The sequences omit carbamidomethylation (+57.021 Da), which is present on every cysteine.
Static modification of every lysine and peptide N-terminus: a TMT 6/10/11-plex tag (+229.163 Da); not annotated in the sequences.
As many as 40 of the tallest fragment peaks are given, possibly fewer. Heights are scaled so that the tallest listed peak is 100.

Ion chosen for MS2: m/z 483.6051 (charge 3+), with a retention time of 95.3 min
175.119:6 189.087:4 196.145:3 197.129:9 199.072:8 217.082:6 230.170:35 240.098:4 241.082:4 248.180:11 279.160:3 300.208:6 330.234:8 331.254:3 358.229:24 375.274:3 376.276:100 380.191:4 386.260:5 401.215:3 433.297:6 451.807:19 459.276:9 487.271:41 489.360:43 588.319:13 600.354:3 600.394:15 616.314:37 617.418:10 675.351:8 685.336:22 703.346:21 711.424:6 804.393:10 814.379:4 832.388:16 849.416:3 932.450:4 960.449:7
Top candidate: QEESEQIK
Confidence: 0.99
Modifications: only the fixed ones; Elemental formula: C56[13C]8H107N13[15N]2O22; Calculated monoisotopic mass: 1447.7924 Da; Precursor mass error: +0.7 ppm; Matched intensity: 81%; Taxon: Homo sapiens; Neutral mass: 1447.793 Da; Order taken from the database: none
Explained peaks: 189.087 (internal ES-CO) | 199.072 (internal ES-H2O) | 217.082 (internal ES) | 230.170 (cleaved tag) | 330.234 (a1) | 358.229 (b1) | 376.276 (y1) | 459.276 (a2) | 487.271 (b2) | 489.360 (y2) | 588.319 (a3) | 600.394 (y3-NH3) | 616.314 (b3) | 617.418 (y3) | 675.351 (a4) | 685.336 (b4-H2O) | 703.346 (b4) | 804.393 (a5) | 814.379 (b5-H2O) | 832.388 (b5) | 932.450 (a6) | 960.449 (b6)

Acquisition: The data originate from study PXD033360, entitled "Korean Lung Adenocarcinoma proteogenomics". The sample analysed here came from Homo sapiens. The protease used was trypsin. These are HCD spectra acquired on Q Exactive.